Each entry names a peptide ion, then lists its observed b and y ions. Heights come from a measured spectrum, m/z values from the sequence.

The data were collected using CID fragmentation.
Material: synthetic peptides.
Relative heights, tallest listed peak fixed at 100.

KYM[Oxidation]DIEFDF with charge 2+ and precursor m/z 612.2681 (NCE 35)
281.113; 23 [y(2)+]
292.166; 22 [b(2)+]
334.160; 12 [b(5)++]
398.681; 1 [b(6)++]
428.182; 26 [y(3)+]
439.201; 10 [b(3)+]
472.215; 5 [b(7)++]
529.729; 100 [b(8)++]
554.228; 1 [b(4)+]
557.224; 31 [y(4)+]
667.312; 40 [b(5)+]
670.308; 5 [y(5)+]
785.335; 5 [y(6)+]
796.355; 49 [b(6)+]
932.371; 3 [y(7)+]
943.423; 37 [b(7)+]
1058.450; 64 [b(8)+]
1095.434; 9 [y(8)+]

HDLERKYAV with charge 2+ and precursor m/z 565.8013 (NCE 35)
189.123; 2 [y(2)+]
240.644; 1 [y(4)++]
253.093; 40 [b(2)+]
326.164; 1 [b(5)++]
352.187; 3 [y(3)+]
366.177; 3 [b(3)+]
390.212; 9 [b(6)++]
439.758; 4 [y(7)++]
471.743; 26 [b(7)++]
480.282; 4 [y(4)+]
495.220; 16 [b(4)+]
497.272; 29 [y(8)++]
507.262; 100 [b(8)++]
636.383; 20 [y(5)+]
651.321; 3 [b(5)+]
765.425; 11 [y(6)+]
779.416; 10 [b(6)+]
878.509; 50 [y(7)+]
942.479; 2 [b(7)+]
993.536; 21 [y(8)+]
1013.516; 1 [b(8)+]

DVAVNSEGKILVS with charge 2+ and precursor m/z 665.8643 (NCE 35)
205.118; 2 [y(2)+]
215.103; 1 [b(2)+]
286.140; 2 [b(3)+]
318.202; 1 [y(3)+]
373.226; 1 [y(7)++]
385.208; 2 [b(4)+]
431.286; 1 [y(4)+]
450.725; 1 [b(9)++]
499.251; 2 [b(5)+]
507.267; 3 [b(10)++]
523.298; 1 [y(10)++]
559.381; 2 [y(5)+]
563.809; 20 [b(11)++]
586.283; 2 [b(6)+]
608.351; 5 [y(12)++]
613.343; 100 [b(12)++]
616.403; 3 [y(6)+]
715.326; 2 [b(7)+]
745.445; 1 [y(7)+]
772.347; 1 [b(8)+]
832.477; 1 [y(8)+]
900.442; 2 [b(9)+]
946.520; 4 [y(9)+]
1013.526; 7 [b(10)+]
1045.589; 1 [y(10)+]
1116.626; 1 [y(11)+]
1126.610; 16 [b(11)+]
1215.694; 1 [y(12)+]
1225.679; 1 [b(12)+]

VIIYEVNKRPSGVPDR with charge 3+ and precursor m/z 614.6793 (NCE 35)
175.119; 3 [y(1)+]
194.103; 1 [y(3)++]
213.160; 11 [b(2)+]
272.148; 1 [y(5)++]
290.146; 1 [y(2)+]
326.244; 4 [b(3)+]
364.190; 1 [y(7)++]
387.199; 2 [y(3)+]
442.241; 1 [y(8)++]
480.282; 1 [b(8)++]
486.267; 3 [y(4)+]
489.307; 1 [b(4)+]
543.289; 1 [y(5)+]
558.332; 9 [b(9)++]
563.310; 8 [y(10)++]
606.859; 3 [b(10)++]
612.844; 1 [y(11)++]
618.350; 1 [b(5)+]
630.321; 1 [y(6)+]
650.375; 1 [b(11)++]
677.365; 22 [y(12)++]
717.418; 2 [b(6)+]
727.373; 15 [y(7)+]
728.420; 14 [b(13)++]
758.897; 63 [y(13)++]
776.946; 5 [b(14)++]
815.439; 100 [y(14)++]
831.461; 1 [b(7)+]
834.459; 53 [b(15)++]
871.981; 7 [y(15)++]
883.474; 1 [y(8)+]
959.556; 1 [b(8)+]
1011.569; 1 [y(9)+]
1115.657; 1 [b(9)+]
1125.612; 1 [y(10)+]
1356.763; 1 [b(12)+]
1455.832; 3 [b(13)+]

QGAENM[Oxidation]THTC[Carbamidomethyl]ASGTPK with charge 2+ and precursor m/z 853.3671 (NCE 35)
244.166; 4 [y(2)+]
345.213; 1 [y(3)+]
402.235; 3 [y(4)+]
489.267; 9 [y(5)+]
493.703; 3 [b(9)++]
500.210; 3 [b(5)+]
560.304; 5 [y(6)+]
603.766; 6 [y(11)++]
647.245; 1 [b(6)+]
660.787; 14 [y(12)++]
720.334; 13 [y(7)+]
731.788; 21 [b(14)++]
760.827; 10 [y(14)++]
780.314; 7 [b(15)++]
789.338; 3 [y(15)++]
821.382; 100 [y(8)+]
885.352; 5 [b(8)+]
958.441; 15 [y(9)+]
986.400; 2 [b(9)+]
1059.489; 14 [y(10)+]
1206.524; 8 [y(11)+]
1320.567; 7 [y(12)+]
1361.521; 2 [b(13)+]
1449.610; 2 [y(13)+]
1462.569; 3 [b(14)+]

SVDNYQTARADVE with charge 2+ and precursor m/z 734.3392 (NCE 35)
247.129; 12 [y(2)+]
302.135; 4 [b(3)+]
362.156; 3 [y(3)+]
381.193; 1 [y(7)++]
416.178; 4 [b(4)+]
433.193; 11 [y(4)+]
445.222; 2 [y(8)++]
518.246; 9 [b(9)++]
526.754; 1 [y(9)++]
553.765; 5 [b(10)++]
579.241; 19 [b(5)+]
583.775; 2 [y(10)++]
589.294; 50 [y(5)+]
611.278; 72 [b(11)++]
641.289; 11 [y(11)++]
660.331; 100 [y(6)+]
660.813; 100 [b(12)++]
707.299; 11 [b(6)+]
761.379; 45 [y(7)+]
808.347; 5 [b(7)+]
879.384; 8 [b(8)+]
889.437; 40 [y(8)+]
1035.485; 51 [b(9)+]
1052.501; 15 [y(9)+]
1106.522; 17 [b(10)+]
1166.544; 8 [y(10)+]
1221.549; 47 [b(11)+]
1281.571; 16 [y(11)+]
1320.618; 9 [b(12)+]

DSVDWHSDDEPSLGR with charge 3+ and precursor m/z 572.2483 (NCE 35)
173.116; 1 [y(3)++]
175.119; 6 [y(1)+]
203.066; 8 [b(2)+]
216.632; 2 [y(4)++]
232.140; 3 [y(2)+]
265.158; 40 [y(5)++]
302.135; 4 [b(3)+]
329.680; 4 [y(6)++]
345.224; 7 [y(3)+]
387.193; 9 [y(7)++]
414.170; 3 [b(7)++]
417.162; 9 [b(4)+]
432.257; 15 [y(4)+]
444.707; 1 [y(8)++]
471.683; 5 [b(8)++]
488.223; 4 [y(9)++]
529.197; 69 [b(9)++]
529.309; 69 [y(5)+]
556.752; 14 [y(10)++]
593.718; 33 [b(10)++]
603.241; 3 [b(5)+]
642.244; 9 [b(11)++]
649.792; 33 [y(11)++]
658.352; 9 [y(6)+]
685.760; 6 [b(12)++]
707.305; 100 [y(12)++]
740.300; 7 [b(6)+]
742.302; 9 [b(13)++]
756.839; 97 [y(13)++]
770.813; 7 [b(14)++]
773.379; 5 [y(7)+]
800.355; 6 [y(14)++]
827.332; 3 [b(7)+]
888.406; 1 [y(8)+]
942.359; 2 [b(8)+]
975.438; 2 [y(9)+]
1057.386; 3 [b(9)+]
1186.428; 16 [b(10)+]

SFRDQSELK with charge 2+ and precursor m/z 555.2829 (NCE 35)
235.108; 1 [b(2)+]
260.197; 29 [y(2)+]
317.651; 1 [b(5)++]
360.182; 1 [y(6)++]
361.167; 1 [b(6)++]
389.239; 1 [y(3)+]
391.209; 4 [b(3)+]
425.688; 2 [b(7)++]
438.233; 1 [y(7)++]
476.271; 4 [y(4)+]
482.230; 3 [b(8)++]
506.236; 29 [b(4)+]
511.767; 2 [y(8)++]
604.330; 14 [y(5)+]
634.294; 6 [b(5)+]
719.357; 6 [y(6)+]
721.326; 8 [b(6)+]
850.369; 100 [b(7)+]
875.458; 7 [y(7)+]
963.453; 46 [b(8)+]
1022.527; 1 [y(8)+]

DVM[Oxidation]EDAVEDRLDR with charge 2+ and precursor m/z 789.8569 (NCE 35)
290.146; 2 [y(2)+]
362.138; 4 [b(3)+]
402.204; 1 [y(6)++]
403.230; 5 [y(3)+]
451.738; 1 [y(7)++]
487.257; 100 [y(8)++]
491.181; 2 [b(4)+]
544.770; 25 [y(9)++]
559.331; 31 [y(4)+]
606.208; 7 [b(5)+]
609.291; 5 [y(10)++]
645.288; 1 [b(11)++]
674.358; 12 [y(5)+]
677.245; 9 [b(6)+]
682.809; 5 [y(11)++]
702.801; 1 [b(12)++]
732.343; 92 [y(12)++]
776.313; 11 [b(7)+]
803.401; 1 [y(6)+]
902.469; 1 [y(7)+]
905.356; 7 [b(8)+]
973.506; 16 [y(8)+]
1020.383; 7 [b(9)+]
1088.533; 1 [y(9)+]
1176.484; 2 [b(10)+]
1217.576; 1 [y(10)+]
1289.568; 4 [b(11)+]
1364.611; 1 [y(11)+]
1404.595; 32 [b(12)+]

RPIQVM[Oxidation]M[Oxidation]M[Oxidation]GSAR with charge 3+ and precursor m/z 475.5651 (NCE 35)
167.098; 1 [y(3)++]
175.119; 12 [y(1)+]
184.126; 2 [b(3)++]
246.156; 10 [y(2)+]
248.156; 12 [b(4)++]
254.161; 21 [b(2)+]
269.126; 5 [y(5)++]
297.690; 10 [b(5)++]
333.188; 13 [y(3)+]
342.644; 39 [y(6)++]
367.245; 34 [b(3)+]
371.207; 54 [b(6)++]
390.210; 63 [y(4)+]
416.162; 70 [y(7)++]
444.725; 41 [b(7)++]
465.696; 100 [y(8)++]
495.304; 47 [b(4)+]
518.243; 51 [b(8)++]
529.725; 33 [y(9)++]
537.245; 34 [y(5)+]
546.754; 11 [b(9)++]
586.267; 33 [y(10)++]
594.372; 46 [b(5)+]
625.788; 5 [b(11)++]
634.793; 8 [y(11)++]
684.280; 51 [y(6)+]
741.408; 25 [b(6)+]
831.316; 21 [y(7)+]
888.443; 4 [b(7)+]
930.384; 8 [y(8)+]
1035.478; 1 [b(8)+]